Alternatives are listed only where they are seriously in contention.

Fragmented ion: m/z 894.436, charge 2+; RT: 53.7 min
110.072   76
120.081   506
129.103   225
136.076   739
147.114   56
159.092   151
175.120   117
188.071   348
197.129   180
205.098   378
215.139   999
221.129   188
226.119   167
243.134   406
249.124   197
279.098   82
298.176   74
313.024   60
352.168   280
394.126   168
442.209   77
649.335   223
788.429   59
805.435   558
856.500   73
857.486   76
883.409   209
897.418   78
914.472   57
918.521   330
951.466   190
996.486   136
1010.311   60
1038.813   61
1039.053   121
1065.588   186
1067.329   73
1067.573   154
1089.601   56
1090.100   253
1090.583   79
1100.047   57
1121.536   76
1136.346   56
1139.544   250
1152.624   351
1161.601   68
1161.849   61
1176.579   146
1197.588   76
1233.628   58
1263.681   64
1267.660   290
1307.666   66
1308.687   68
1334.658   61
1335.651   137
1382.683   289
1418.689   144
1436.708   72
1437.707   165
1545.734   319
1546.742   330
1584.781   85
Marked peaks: 205.098 = y(1) +W, 352.168 = y(2) +F, 649.335 = y(5) +PVT, 805.435 = y(6) +R, 918.521 = y(7) +I, 1065.588 = y(8) +F, 1152.624 = y(9) +S, 1267.660 = y(10) +D, 1382.683 = y(11) +D, 1545.734 = y(12) +Y, 243.134 = b(2) +EI, 1139.544 = b(9), 1335.651 = b(11) +PV, 1436.708 = b(12) +T, 1121.536 = b(9)-H2O, 1418.689 = b(12)-H2O, 215.139 = a(2), 1307.666 = a(11), 197.129 = int(PV), 221.129 = int(TF-CO), 249.124 = int(TF), 279.098 = int(YD), 298.176 = int(PVT), 394.126 = int(YDD), 120.081 = F immonium, 136.076 = Y immonium, 159.092 = W immonium, 1546.742 = y(12) isotope
Ranking:
1. EIYDDSFIRPVTFW - near certain
PTMs: none; Intensity explained: 68%; Bonds covered: 11 of 13; Protein match: UDP-glucose:glycoprotein glucosyltransferase 1 (UGGT1, Q9NYU2); Location: 751-764; Precursor neutral mass: 1786.857 Da

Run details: Biological source: Homo sapiens. Fragmentation method: HCD.